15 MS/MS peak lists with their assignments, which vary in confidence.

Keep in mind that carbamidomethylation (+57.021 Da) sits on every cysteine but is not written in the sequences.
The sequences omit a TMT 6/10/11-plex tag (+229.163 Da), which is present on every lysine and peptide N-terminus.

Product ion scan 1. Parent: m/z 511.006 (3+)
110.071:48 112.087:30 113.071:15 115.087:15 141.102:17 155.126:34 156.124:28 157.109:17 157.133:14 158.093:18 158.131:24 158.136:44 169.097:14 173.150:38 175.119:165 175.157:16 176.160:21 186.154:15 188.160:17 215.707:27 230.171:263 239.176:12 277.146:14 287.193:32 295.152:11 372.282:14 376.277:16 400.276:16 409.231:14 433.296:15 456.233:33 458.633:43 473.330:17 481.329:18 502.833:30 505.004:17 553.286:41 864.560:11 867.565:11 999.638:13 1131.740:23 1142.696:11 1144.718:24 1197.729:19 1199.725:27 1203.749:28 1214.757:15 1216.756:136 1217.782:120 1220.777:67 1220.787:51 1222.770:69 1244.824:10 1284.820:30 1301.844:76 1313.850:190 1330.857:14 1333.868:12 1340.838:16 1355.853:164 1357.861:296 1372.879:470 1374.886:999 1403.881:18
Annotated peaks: y1 = 175.119, y7 = 1131.740, y8 = 1244.824, b1 = 287.193, b2 = 400.276, b7 = 999.638, y1-H2O = 157.109, y1-NH3 = 158.093, a2 = 372.282, prec-H2O+++ = 505.004, imm. R-NH3 = 112.087, cleaved tag = 230.171
Match: GLGKGGAKR
Conf.: high, 90%
Modifications: only the fixed ones | Elemental formula: C59[13C]12H126N17[15N]3O16 | Matched intensity: 15% | Bond coverage: 4 of 8 | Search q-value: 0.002 | Stretches of unproven order: G3-A7

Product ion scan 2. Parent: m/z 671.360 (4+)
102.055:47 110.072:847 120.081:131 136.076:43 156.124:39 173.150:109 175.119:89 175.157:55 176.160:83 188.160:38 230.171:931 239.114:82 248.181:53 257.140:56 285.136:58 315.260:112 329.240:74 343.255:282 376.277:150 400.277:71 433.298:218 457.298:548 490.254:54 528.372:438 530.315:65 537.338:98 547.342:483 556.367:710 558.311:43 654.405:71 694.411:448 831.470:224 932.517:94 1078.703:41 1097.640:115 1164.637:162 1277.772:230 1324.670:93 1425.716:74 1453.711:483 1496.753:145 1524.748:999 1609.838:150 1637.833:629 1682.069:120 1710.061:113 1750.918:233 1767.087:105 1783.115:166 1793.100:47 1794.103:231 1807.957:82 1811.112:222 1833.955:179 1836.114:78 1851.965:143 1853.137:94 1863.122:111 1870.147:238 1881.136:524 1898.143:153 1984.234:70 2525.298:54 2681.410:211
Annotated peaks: y1 = 376.277, y2 = 433.298, y3 = 547.342, y4 = 694.411, y5 = 831.470, y6 = 932.517, b2 = 490.254, b6 = 1164.637, b7 = 1324.670, b8 = 1453.711, b9 = 1524.748, b10 = 1637.833, b11 = 1750.918, b12 = 1851.965, y3-NH3 = 530.315, b12-H2O = 1833.955, a8 = 1425.716, a9 = 1496.753, a10 = 1609.838, internal TH = 239.114, internal HF-CO = 257.140, internal HF = 285.136, imm. E = 102.055, imm. H = 110.072, imm. F = 120.081, cleaved tag = 230.171
Match: MESTEKCEAIITHFNGK
Conf.: very high, 99%
Modifications: only the fixed ones | Elemental formula: C108[13C]12H195N26[15N]3O35S2 | Matched intensity: 55% | Bond coverage: 12 of 16 | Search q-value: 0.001 | Stretches of unproven order: M1-E2, S3-K6

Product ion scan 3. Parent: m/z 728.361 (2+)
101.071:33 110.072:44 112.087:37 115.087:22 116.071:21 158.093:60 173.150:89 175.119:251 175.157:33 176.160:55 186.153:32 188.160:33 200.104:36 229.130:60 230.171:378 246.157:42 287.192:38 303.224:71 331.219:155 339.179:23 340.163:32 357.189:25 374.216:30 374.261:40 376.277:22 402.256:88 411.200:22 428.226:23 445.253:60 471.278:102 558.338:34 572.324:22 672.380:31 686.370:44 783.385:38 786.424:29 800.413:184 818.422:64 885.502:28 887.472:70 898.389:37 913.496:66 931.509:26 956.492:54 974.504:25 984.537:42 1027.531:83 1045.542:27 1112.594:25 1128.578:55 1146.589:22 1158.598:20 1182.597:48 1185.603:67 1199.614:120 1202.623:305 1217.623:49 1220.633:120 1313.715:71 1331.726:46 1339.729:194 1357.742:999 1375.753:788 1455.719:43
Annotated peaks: y1 = 175.119, y2 = 246.157, y3 = 374.216, y4 = 445.253, y5 = 558.338, y6 = 672.380, y7 = 786.424, y8 = 887.472, b1 = 331.219, b2 = 402.256, b6 = 898.389, y1-NH3 = 158.093, y2-NH3 = 229.130, y3-NH3 = 357.189, y4-NH3 = 428.226, y9-H3PO4 = 956.492, y10-H3PO4 = 1027.531, b3-H3PO4 = 471.278, b4-H3PO4 = 572.324, b5-H3PO4 = 686.370, b6-H3PO4 = 800.413, b7-H3PO4 = 913.496, b8-H3PO4 = 984.537, b9-H3PO4 = 1112.594, a1 = 303.224, a2 = 374.261, prec = 1455.719, imm. Q = 101.071, imm. R-NH3 = 112.087, cleaved tag = 230.171
Match: TAS[+79.9663]TNNIAQAR
Conf.: very high, 98%
Modifications: phosphorylation on S3 | Elemental formula: C53[13C]4H100N18[15N]O23P | Matched intensity: 38% | Bond coverage: 10 of 10 | Stretches of unproven order: none

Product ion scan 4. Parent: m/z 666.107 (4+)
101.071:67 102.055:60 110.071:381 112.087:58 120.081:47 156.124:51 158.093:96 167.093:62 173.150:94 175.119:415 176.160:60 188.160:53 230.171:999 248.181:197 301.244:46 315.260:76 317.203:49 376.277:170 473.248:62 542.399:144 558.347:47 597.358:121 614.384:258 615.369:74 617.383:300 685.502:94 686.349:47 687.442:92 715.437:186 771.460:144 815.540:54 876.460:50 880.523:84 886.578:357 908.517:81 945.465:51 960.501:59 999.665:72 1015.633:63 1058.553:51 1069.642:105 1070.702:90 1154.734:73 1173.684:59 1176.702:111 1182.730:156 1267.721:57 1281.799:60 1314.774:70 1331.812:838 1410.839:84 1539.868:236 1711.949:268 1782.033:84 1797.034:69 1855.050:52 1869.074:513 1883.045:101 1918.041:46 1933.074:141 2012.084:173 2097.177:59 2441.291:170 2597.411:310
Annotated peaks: y1 = 175.119, b3 = 614.384, b10 = 1539.868, b13 = 1883.045, b14 = 2012.084, y1-NH3 = 158.093, y5-CH4SO = 473.248, y9-CH4SO = 945.465, y10-CH4SO = 1058.553, b3-NH3 = 597.358, a1 = 315.260, a13 = 1855.050, imm. Q = 101.071, imm. E = 102.055, imm. R-NH3 = 112.087, cleaved tag = 230.171
Match: IRDPNQGGKDITEEIM[+15.9949]SGAR
Conf.: high, 90%
Modifications: oxidation on M16 | Elemental formula: C105[13C]8H191N31[15N]2O38S | Matched intensity: 31% | Bond coverage: 5 of 19 | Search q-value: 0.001 | Stretches of unproven order: I1-D3, P4-D10, I11-E13, I15-A19

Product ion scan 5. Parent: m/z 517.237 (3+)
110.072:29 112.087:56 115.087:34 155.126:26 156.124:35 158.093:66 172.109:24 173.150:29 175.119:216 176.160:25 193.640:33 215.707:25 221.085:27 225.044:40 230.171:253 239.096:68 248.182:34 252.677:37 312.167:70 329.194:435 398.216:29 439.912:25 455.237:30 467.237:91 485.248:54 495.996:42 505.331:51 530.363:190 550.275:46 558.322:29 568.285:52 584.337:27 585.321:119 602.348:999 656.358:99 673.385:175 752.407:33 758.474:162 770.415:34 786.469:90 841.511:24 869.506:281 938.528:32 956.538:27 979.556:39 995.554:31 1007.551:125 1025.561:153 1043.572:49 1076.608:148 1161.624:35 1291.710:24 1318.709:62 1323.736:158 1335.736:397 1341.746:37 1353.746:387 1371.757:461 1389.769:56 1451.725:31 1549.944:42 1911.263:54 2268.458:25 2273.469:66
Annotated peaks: y1 = 175.119, y3 = 329.194, b1++ = 193.640, b3 = 602.348, b4 = 673.385, b5 = 786.469, y1-NH3 = 158.093, y3-NH3 = 312.167, y4-H3PO4 = 398.216, y5-H3PO4 = 485.248, b3-H2O = 584.337, b3-NH3 = 585.321, b4-NH3 = 656.358, b6-H3PO4 = 869.506, b7-H3PO4 = 956.538, a5 = 758.474, imm. R-NH3 = 112.087, cleaved tag = 230.171
Match: RTDALT[+79.9663]SS[+79.9663]PGR
Conf.: high, 95%
Modifications: phosphorylation on T6 and phosphorylation on S8 | Elemental formula: C54[13C]4H103N18[15N]O26P2 | Matched intensity: 48% | Bond coverage: 6 of 10 | Stretches of unproven order: T2-D3, T6-S8, P9-G10

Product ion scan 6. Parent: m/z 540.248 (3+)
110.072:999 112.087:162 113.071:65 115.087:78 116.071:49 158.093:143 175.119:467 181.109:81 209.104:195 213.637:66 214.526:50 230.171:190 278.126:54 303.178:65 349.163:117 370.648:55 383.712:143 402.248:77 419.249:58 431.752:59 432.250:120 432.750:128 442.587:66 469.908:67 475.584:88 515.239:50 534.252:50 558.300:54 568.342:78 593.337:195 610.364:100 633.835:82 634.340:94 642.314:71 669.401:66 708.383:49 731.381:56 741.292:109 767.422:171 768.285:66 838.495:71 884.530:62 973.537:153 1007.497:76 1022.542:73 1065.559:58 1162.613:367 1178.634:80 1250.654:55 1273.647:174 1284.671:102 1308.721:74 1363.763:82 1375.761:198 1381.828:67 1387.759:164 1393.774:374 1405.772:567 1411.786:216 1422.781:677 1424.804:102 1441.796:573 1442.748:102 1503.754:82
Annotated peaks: y1 = 175.119, y3 = 303.178, y4 = 402.248, b3 = 610.364, y1-NH3 = 158.093, y6-H3PO4 = 558.300, b3-NH3 = 593.337, b5-H3PO4++ = 383.712, prec-H2O+++ = 534.252, imm. H = 110.072, imm. R-NH3 = 112.087, cleaved tag = 230.171
Match: SHRSS[+79.9663]VSS[+79.9663]VGAR
Conf.: very low, 30%
Not ruled out: SHRSS[+79.9663]VS[+79.9663]SVGAR [very low, 25%]; SHRS[+79.9663]SVSS[+79.9663]VGAR [very low, 20%]; SHRS[+79.9663]SVS[+79.9663]SVGAR [very low, 20%]
Localization is not certain.

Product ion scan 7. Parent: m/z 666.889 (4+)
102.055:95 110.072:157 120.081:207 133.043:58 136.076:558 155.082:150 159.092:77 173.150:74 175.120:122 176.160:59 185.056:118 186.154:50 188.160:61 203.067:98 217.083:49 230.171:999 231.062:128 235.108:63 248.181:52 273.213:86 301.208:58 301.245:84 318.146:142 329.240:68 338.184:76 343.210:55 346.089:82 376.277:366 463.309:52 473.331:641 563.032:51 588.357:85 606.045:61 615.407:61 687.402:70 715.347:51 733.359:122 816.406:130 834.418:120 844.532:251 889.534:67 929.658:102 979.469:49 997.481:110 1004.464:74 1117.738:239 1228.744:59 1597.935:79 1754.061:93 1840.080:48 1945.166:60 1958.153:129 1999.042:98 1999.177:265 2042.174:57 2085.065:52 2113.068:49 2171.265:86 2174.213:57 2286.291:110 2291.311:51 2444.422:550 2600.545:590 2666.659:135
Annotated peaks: y1 = 376.277, b1 = 301.208, b4 = 844.532, y4-CH4SO = 615.407, a1 = 273.213, imm. F = 120.081, imm. Y = 136.076, cleaved tag = 230.171
Match: AAKDVFNKGYGFGM[+15.9949]VK
Conf.: low, 60%

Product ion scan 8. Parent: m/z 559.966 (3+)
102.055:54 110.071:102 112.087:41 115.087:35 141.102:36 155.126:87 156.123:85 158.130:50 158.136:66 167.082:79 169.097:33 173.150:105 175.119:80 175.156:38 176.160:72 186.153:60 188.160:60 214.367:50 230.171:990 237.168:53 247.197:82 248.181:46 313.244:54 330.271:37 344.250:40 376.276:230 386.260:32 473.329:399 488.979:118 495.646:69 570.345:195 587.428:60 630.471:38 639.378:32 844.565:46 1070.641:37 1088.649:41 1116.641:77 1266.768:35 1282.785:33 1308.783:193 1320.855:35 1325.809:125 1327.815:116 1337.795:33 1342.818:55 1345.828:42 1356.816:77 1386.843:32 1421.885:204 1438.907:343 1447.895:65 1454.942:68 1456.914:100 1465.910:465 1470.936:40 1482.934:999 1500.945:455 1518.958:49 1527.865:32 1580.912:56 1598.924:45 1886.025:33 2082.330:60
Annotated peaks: y1 = 376.276, y2 = 473.329, y2++ = 237.168, imm. R-NH3 = 112.087, cleaved tag = 230.171
Match: RT[+79.9663]S[+79.9663]TLTRPK
Conf.: very low, 25%
Not ruled out: RT[+79.9663]STLT[+79.9663]RPK [very low, 15%]; RT[+79.9663]ST[+79.9663]LTRPK [very low, 15%]; RTS[+79.9663]TLT[+79.9663]RPK [very low, 15%]
Localization is not certain.

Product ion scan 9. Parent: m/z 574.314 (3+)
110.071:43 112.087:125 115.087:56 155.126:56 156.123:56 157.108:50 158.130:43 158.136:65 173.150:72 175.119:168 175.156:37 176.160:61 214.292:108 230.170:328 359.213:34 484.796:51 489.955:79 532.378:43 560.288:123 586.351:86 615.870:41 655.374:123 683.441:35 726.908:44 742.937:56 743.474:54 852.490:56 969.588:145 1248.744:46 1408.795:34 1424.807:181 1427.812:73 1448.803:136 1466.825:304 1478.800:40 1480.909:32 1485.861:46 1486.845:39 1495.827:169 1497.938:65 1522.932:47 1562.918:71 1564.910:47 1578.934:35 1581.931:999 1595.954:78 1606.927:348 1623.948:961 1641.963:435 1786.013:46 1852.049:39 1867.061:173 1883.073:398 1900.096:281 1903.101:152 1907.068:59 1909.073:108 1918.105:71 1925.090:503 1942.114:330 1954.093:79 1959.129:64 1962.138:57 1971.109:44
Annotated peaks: y1 = 175.119, y2 = 532.378, y4 = 743.474, y6++ = 484.796, b1 = 359.213, b3 = 586.351, y1-H2O = 157.108, b4-H3PO4 = 655.374, imm. R-NH3 = 112.087, cleaved tag = 230.170
Match: EARS[+79.9663]PQPNKR
Conf.: high, 90%
Modifications: phosphorylation on S4 | Elemental formula: C64[13C]8H124N21[15N]2O23P | Matched intensity: 12% | Bond coverage: 6 of 9 | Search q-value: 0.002 | Stretches of unproven order: A2-R3, P5-Q6, P7-N8

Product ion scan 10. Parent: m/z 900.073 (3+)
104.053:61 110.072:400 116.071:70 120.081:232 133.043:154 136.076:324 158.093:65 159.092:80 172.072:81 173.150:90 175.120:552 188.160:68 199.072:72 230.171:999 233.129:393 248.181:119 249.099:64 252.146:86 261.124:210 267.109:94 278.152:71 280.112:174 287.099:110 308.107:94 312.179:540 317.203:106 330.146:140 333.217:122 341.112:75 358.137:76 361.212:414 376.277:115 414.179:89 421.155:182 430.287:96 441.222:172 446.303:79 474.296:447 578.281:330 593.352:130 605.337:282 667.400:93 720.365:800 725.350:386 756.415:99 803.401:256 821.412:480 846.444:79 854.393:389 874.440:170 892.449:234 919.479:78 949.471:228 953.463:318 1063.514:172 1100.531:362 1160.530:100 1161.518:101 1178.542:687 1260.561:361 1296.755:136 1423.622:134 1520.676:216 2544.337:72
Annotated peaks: y1 = 175.120, y2 = 312.179, y3 = 441.222, y4 = 578.281, y5 = 725.350, y6 = 854.393, y7 = 953.463, y8 = 1100.531, y9 = 1260.561, y10 = 1423.622, y11 = 1520.676, b1 = 361.212, b2 = 474.296, b3 = 605.337, b4 = 720.365, b5 = 821.412, b6 = 892.449, b7 = 949.471, b8 = 1063.514, b9 = 1178.542, y1-NH3 = 158.093, b5-H2O = 803.401, b6-H2O = 874.440, b9-H2O = 1160.530, b9-NH3 = 1161.518, a1 = 333.217, a2 = 446.303, internal GN = 172.072, internal PY-CO = 233.129, internal HE-H2O = 249.099, internal PY = 261.124, internal HE = 267.109, internal CF-CO = 280.112, internal GND = 287.099, internal CF = 308.107, internal AGND = 358.137, internal EFH = 414.179, internal PYC = 421.155, imm. M = 104.053, imm. H = 110.072, imm. F = 120.081, imm. C(cam) = 133.043, imm. Y = 136.076, cleaved tag = 230.171
Match: MIMDTAGNDPYCFVEFHEHR
Conf.: very high, 99%
Modifications: only the fixed ones | Elemental formula: C115[13C]4H173N30[15N]O35S3 | Matched intensity: 87% | Bond coverage: 19 of 19 | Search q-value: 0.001 | Stretches of unproven order: none

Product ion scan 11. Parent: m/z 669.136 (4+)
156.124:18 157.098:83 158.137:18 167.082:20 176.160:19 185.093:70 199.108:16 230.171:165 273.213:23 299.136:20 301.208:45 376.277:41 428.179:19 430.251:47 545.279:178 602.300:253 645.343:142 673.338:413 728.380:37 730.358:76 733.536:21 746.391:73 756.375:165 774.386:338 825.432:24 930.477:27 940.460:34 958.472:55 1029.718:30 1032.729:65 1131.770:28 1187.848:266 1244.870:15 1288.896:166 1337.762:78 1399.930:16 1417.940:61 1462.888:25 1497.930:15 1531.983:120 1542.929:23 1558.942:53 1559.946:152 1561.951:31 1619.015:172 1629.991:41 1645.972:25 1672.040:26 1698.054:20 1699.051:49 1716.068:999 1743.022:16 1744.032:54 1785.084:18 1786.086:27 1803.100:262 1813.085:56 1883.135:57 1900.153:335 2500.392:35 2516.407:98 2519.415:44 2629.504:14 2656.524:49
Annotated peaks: y1 = 376.277, y2 = 733.536, y4 = 1187.848, y5 = 1288.896, y6 = 1417.940, y7 = 1531.983, y8 = 1619.015, y9 = 1716.068, y10 = 1803.100, y11 = 1900.153, b1 = 301.208, b2 = 430.251, b3 = 545.279, b4 = 602.300, b5 = 673.338, b6 = 774.386, b8 = 958.472, y6-H2O = 1399.930, y9-H2O = 1698.054, y9-NH3 = 1699.051, y10-H2O = 1785.084, y10-NH3 = 1786.086, y11-NH3 = 1883.135, b6-H2O = 756.375, b8-H2O = 940.460, a1 = 273.213, a5 = 645.343, a6 = 746.391, a8 = 930.477, internal PS-CO = 157.098, internal PS-H2O = 167.082, internal PS = 185.093, internal TP = 199.108, internal PSN = 299.136, internal PSNE = 428.179, cleaved tag = 230.171
Match: AEDGATPSPSNETPKKK
Conf.: very high, 99%
Modifications: only the fixed ones | Elemental formula: C105[13C]16H201N25[15N]4O37 | Matched intensity: 81% | Bond coverage: 15 of 16 | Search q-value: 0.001 | Stretches of unproven order: P14-K15

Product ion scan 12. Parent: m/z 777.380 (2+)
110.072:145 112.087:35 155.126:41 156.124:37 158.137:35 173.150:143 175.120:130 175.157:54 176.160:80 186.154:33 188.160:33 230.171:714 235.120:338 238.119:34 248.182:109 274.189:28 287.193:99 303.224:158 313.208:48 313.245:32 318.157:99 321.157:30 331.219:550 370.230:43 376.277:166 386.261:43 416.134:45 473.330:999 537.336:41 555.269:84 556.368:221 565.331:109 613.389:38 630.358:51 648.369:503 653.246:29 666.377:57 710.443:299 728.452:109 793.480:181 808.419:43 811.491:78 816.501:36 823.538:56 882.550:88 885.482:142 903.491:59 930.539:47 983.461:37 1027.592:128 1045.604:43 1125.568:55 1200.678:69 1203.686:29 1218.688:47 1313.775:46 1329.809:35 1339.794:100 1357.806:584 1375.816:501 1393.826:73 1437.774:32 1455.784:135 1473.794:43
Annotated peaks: y1 = 376.277, y2 = 473.330, y5 = 808.419, b1 = 331.219, b3 = 565.331, y3-H3PO4 = 556.368, y4-H3PO4 = 613.389, y5-H3PO4 = 710.443, y8-H3PO4 = 1125.568, b4-H3PO4 = 648.369, b7-H3PO4 = 983.461, a1 = 303.224, a3 = 537.336, internal PHT[+79.9663] = 416.134, imm. H = 110.072, cleaved tag = 230.171
Match: TPHT[+79.9663]PGT[+79.9663]PK
Conf.: very high, 98%
Modifications: phosphorylation on T4 and phosphorylation on T7 | Elemental formula: C57[13C]8H108N14[15N]2O23P2 | Matched intensity: 48% | Bond coverage: 5 of 8 | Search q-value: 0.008 | Stretches of unproven order: P2-H3, P5-T7

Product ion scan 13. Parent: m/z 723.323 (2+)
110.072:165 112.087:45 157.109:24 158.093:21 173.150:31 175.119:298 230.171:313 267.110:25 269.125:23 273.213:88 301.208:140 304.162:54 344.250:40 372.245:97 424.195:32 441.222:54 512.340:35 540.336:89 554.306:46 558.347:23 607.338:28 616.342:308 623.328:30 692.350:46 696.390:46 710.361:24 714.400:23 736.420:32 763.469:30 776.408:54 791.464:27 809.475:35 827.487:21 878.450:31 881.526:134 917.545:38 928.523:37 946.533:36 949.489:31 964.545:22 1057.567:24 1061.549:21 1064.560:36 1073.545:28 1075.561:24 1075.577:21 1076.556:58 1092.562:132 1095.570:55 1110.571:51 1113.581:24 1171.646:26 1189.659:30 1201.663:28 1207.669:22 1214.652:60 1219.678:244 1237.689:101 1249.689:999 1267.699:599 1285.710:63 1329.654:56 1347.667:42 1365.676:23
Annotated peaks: y1 = 175.119, y2 = 304.162, y3 = 441.222, y4 = 554.306, b1 = 301.208, b2 = 372.245, y1-H2O = 157.109, y1-NH3 = 158.093, y3-NH3 = 424.195, y5-H3PO4 = 623.328, y6-H3PO4 = 710.361, b4-H3PO4 = 540.336, a1 = 273.213, a2 = 344.250, imm. H = 110.072, imm. R-NH3 = 112.087, cleaved tag = 230.171
Match: AAS[+79.9663]VSS[+79.9663]LHER
Conf.: moderate, 65%
Not ruled out: AASVS[+79.9663]S[+79.9663]LHER [very low, 20%]; AAS[+79.9663]VS[+79.9663]SLHER [very low, 10%]
Localization is not certain.

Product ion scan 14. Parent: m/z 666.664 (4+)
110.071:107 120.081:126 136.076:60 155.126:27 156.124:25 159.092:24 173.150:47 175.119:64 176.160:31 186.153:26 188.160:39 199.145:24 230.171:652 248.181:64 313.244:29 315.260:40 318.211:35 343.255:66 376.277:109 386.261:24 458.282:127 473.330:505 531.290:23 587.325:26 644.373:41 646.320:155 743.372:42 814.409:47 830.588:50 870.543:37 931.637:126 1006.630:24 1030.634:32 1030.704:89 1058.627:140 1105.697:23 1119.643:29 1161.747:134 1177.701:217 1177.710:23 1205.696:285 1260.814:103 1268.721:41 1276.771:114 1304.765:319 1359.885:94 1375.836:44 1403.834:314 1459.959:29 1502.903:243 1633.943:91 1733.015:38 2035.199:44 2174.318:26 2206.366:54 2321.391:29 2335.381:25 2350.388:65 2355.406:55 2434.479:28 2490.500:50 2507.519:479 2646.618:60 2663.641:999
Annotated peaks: y1 = 376.277, y2 = 473.330, y3 = 830.588, y4 = 931.637, y5 = 1030.704, y6 = 1161.747, y7 = 1260.814, y8 = 1359.885, y13 = 2206.366, y14 = 2321.391, b1 = 343.255, b2 = 458.282, b3 = 587.325, b5 = 1058.627, b6 = 1205.696, b7 = 1304.765, b8 = 1403.834, b9 = 1502.903, b10 = 1633.943, b11 = 1733.015, b7-NH3++ = 644.373, a1 = 315.260, a5 = 1030.634, a6 = 1177.701, a7 = 1276.771, a8 = 1375.836, prec = 2663.641, internal VV = 199.145, imm. F = 120.081, cleaved tag = 230.171
Match: IDEKNFVVVMVTKPK
Conf.: very high, 99%
Modifications: only the fixed ones | Elemental formula: C112[13C]16H215N23[15N]4O30S | Matched intensity: 73% | Bond coverage: 13 of 14 | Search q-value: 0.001 | Stretches of unproven order: K4-N5

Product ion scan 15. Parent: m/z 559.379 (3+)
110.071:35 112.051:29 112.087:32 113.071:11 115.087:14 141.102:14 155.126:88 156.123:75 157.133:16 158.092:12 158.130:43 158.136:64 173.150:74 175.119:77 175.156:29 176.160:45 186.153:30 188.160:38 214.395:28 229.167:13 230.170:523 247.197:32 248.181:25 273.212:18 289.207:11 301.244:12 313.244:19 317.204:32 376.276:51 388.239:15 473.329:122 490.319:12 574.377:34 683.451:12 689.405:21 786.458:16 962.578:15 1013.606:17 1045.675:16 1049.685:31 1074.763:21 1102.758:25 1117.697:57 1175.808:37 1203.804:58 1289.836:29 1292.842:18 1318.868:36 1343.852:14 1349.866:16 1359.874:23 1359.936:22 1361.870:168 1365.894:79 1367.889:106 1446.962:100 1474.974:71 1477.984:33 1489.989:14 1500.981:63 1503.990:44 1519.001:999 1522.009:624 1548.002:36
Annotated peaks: y1 = 376.276, y2 = 473.329, y3 = 574.377, y6 = 1359.936, b1 = 317.204, b2 = 388.239, b4 = 1102.758, b5 = 1203.804, a1 = 289.207, a4 = 1074.763, a5 = 1175.808, cleaved tag = 230.170
Match: SAKKTPK
Conf.: high, 90%
Modifications: only the fixed ones | Elemental formula: C65[13C]16H142N14[15N]4O18 | Matched intensity: 21% | Bond coverage: 5 of 6 | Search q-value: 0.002 | Stretches of unproven order: none

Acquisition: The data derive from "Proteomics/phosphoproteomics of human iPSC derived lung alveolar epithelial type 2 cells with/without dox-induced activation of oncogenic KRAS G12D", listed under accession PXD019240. The sample is from Homo sapiens. Human iPSC-derived alveolar epithelial type 2 cells (iAEC2s) engineered with a doxycycline-inducible oncogenic KRAS G12D cassette were used to model the earliest events of lung adenocarcinoma initiation. Dox-exposed and vehicle-exposed cells were compared by TMT-labelled deep proteomics and phosphoproteomics; all eight samples were pooled in one TMT set, so every run holds both conditions. Proteolysis: trypsin. Note that the instrument was Q Exactive HF-X. Multiply charged fragments may be listed at their singly charged m/z, since the data were charge-deconvoluted.